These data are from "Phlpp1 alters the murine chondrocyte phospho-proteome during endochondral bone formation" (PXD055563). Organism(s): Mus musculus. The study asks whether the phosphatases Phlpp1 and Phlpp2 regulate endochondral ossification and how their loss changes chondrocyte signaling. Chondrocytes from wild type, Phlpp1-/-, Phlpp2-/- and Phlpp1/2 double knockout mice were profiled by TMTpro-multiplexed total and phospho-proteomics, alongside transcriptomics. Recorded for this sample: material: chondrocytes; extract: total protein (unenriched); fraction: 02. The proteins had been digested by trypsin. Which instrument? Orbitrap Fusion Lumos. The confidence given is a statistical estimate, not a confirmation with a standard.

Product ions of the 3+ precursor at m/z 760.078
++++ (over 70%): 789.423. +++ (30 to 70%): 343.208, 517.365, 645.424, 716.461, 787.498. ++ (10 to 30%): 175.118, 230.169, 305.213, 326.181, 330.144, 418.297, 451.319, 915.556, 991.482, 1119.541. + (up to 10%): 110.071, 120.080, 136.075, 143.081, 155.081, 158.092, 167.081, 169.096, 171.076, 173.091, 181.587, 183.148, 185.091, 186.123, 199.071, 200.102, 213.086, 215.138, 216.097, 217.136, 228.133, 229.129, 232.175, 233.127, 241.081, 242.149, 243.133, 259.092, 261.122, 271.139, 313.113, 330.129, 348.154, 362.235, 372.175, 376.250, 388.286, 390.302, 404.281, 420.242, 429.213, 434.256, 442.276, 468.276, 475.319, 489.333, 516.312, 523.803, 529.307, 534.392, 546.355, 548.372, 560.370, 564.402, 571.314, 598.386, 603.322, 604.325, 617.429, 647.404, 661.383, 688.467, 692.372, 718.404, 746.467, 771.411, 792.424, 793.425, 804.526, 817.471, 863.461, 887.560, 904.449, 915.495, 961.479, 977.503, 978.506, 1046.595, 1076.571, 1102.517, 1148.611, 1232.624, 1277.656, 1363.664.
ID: [TMTpro]-LVQAAQMLQSDPYSVPAR
Probability correct: 99%
Chemical formula: C94[13C]7H165N25[15N]2O30S
Monoisotopic mass: 2277.2112 Da
Intensity explained: 72%
Bonds covered: 16 of 17
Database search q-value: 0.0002
Labelled peaks: 175.12: y1, 343.21: y3, 442.28: y4, 529.31: y5, 692.37: y6, 789.42: y7, 904.45: y8, 991.48: y9, 1119.54: y10, 1232.62: y11, 1363.66: y12, 418.30: b1, 517.37: b2, 645.42: b3, 716.46: b4, 787.50: b5, 915.56: b6, 1046.60: b7, 158.09: y1-NH3, 229.13: y2-NH3, 326.18: y3-NH3, 771.41: y7-H2O, 1102.52: y10-NH3, 390.30: a1, 617.43: a3, 688.47: a4, 887.56: a6, 143.08: int AA, 169.10: int PA, 185.09: int DP-CO, 200.10: int QA, 213.09: int DP, 216.10: int QS, 228.13: int VQ, 233.13: int PY-CO, 242.15: int LQ, 261.12: int PY, 271.14: int QAA, 330.14: int PYS-H2O, 348.15: int PYS, 136.08: immonium Y, 305.21: whole tag